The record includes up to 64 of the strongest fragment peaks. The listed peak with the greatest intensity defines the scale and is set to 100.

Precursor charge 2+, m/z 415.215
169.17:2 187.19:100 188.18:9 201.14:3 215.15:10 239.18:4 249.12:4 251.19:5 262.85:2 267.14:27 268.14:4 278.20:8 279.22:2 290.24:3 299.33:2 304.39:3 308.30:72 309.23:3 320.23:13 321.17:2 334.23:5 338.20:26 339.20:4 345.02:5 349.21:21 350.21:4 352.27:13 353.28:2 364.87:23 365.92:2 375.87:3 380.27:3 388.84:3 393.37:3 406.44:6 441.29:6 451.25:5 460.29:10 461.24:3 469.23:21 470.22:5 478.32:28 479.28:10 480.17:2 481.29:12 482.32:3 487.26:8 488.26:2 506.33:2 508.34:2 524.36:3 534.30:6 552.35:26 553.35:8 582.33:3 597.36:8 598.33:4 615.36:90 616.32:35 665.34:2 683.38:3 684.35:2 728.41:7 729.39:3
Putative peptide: TLHEAMK
Probability: 99%
Chemical formula: C35H60N10O11S; Calculated mass: 828.4164 Da; Matched intensity: 71%; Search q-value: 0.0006; Observed mass: 828.415 Da; Stretches of unproven order: none
Assignments:
278.20 → y2
349.21 → y3
478.32 → y4
615.36 → y5
308.30 → y5++
728.41 → y6
364.87 → y6++
215.15 → b2
352.27 → b3
481.29 → b4
552.35 → b5
683.38 → b6
460.29 → y4-H2O
597.36 → y5-H2O
334.23 → b3-H2O
534.30 → b5-H2O
665.34 → b6-H2O
187.19 → a2
524.36 → a5
350.21 → y3 13C
353.28 → b3 13C
479.28 → y4 13C
482.32 → b4 13C
553.35 → b5 13C
616.32 → y5 13C
729.39 → y6 13C

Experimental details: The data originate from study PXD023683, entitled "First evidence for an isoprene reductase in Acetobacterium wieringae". Experimental condition: organism: enrichment culture (Acetobacterium wieringae and Comamonas sp.); material: cells; medium: H2/bicarbonate minimal medium; treatment: isoprene; time: 10 days. The proteins underwent trypsin digestion. Recorded with HCD fragmentation (instrument: Orbitrap Fusion Lumos). Fragments were measured at unit resolution, so match them within 0.5 m/z.